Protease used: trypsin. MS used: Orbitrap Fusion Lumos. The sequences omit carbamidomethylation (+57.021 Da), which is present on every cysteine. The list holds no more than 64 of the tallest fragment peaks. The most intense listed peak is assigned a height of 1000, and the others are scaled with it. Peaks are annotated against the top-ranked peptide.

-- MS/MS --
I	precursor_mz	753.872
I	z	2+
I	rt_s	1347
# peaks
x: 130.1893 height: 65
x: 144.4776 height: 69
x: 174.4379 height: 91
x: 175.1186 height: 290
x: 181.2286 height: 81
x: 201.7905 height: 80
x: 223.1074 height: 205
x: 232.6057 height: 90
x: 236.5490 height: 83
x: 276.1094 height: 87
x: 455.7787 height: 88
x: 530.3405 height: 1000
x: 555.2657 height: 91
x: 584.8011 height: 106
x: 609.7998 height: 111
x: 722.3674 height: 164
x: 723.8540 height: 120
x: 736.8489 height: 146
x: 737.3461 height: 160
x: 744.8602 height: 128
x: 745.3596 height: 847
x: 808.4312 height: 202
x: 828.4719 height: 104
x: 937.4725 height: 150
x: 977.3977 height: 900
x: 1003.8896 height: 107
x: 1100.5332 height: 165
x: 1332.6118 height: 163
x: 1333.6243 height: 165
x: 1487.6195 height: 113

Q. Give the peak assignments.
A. [(175.12, "y1 +R"), (530.34, "y4 +KLN"), (808.43, "y6 +YD"), (937.47, "y7 +E"), (1100.53, "y8 +Y"), (977.40, "b7"), (1332.61, "b10 +KLN"), (223.11, "a2"), (744.86, "p-H2O++"), (745.36, "p-NH3++"), (1333.62, "b10 isotope")]

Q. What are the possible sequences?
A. SYRYEYDKLNR
How sure: 99%

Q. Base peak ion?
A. The signal at m/z 530.3405 corresponds to y4, namely the last 4 residues (KLNR), charge 1+.